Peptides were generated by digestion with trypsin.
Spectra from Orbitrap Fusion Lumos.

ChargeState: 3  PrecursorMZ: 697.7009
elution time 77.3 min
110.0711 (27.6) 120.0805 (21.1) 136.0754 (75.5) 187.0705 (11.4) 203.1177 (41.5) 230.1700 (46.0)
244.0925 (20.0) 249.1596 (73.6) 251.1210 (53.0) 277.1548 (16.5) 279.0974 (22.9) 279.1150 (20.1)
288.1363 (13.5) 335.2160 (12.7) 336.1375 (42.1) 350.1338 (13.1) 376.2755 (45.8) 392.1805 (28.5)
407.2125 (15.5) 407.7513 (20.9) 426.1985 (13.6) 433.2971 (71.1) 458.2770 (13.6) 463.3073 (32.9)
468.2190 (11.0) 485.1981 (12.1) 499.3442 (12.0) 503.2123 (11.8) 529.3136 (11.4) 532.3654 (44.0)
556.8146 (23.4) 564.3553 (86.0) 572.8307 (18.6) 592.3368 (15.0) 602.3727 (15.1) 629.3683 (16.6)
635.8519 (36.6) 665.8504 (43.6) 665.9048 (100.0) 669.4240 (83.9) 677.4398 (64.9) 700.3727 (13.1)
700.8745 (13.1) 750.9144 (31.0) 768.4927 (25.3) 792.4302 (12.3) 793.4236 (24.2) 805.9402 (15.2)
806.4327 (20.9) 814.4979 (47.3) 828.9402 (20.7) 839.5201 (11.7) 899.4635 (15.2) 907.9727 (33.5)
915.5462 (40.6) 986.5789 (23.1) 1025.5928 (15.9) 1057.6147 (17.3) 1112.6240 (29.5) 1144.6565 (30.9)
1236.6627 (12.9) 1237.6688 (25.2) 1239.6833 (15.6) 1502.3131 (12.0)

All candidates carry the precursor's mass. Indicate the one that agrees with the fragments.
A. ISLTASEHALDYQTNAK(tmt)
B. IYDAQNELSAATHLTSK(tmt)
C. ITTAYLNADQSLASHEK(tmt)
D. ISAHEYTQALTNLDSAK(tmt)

B
Number of matched b and y ions: 1 for A, 18 for B, 1 for C and 1 for D.

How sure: high, 99%
Interpreted peaks:
y1	376.28
y2	463.31
y3	564.36
y4	677.44
y5	814.50
y5^2	407.75
y6	915.55
y6^2	458.28
y7	986.58
y8	1057.61
y8^2	529.31
y9	1144.66
y9^2	572.83
y10^2	629.37
y12^2	750.91
y15^2	907.97
b2	277.15
b3	392.18
y13-18^2	805.94
y13-17^2	806.43
y15-17^2	899.46
a2	249.16
internal DA	187.07
internal NE	244.09
internal YD	279.10
internal YDA	350.13
Imm-H	110.07
Imm-Y	136.08
cleaved tag	230.17